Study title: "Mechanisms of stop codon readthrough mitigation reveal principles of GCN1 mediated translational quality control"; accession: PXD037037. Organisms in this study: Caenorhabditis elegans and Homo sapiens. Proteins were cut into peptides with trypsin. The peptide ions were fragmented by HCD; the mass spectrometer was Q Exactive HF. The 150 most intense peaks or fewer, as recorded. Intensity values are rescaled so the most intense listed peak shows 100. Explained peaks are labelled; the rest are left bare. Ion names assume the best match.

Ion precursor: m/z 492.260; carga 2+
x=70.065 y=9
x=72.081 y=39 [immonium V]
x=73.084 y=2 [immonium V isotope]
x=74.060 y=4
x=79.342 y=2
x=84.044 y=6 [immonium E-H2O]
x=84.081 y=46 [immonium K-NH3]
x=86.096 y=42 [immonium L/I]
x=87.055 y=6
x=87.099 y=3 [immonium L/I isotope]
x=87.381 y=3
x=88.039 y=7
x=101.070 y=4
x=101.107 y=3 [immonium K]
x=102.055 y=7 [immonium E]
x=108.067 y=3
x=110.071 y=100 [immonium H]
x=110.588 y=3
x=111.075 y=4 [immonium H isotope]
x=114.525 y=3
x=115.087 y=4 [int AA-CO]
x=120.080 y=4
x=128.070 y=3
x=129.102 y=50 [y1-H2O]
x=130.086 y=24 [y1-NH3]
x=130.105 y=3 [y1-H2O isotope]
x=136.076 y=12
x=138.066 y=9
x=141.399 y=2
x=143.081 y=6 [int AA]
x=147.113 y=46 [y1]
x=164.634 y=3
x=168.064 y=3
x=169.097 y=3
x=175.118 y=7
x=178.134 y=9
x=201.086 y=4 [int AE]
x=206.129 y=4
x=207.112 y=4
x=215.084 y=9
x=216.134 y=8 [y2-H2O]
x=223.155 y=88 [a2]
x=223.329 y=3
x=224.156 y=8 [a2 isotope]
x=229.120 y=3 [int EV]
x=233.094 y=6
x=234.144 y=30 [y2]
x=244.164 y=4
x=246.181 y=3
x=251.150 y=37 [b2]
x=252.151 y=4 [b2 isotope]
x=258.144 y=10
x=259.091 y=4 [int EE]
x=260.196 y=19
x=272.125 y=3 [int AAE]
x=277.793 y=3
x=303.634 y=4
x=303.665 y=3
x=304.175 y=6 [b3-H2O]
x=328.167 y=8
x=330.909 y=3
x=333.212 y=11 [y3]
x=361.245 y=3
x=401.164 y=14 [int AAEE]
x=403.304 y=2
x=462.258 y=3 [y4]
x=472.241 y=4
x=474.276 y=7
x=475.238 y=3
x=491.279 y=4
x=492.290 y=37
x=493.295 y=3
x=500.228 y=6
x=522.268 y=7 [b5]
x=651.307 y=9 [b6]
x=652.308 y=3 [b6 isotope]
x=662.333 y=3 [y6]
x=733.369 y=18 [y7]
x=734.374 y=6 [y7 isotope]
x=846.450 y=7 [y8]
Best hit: HIAAEEVSK
Probability correct: 0.99
PTMs: none
Elemental formula: C42H70N12O15
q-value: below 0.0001
Taxon: Homo sapiens
Observed mass: 982.505 Da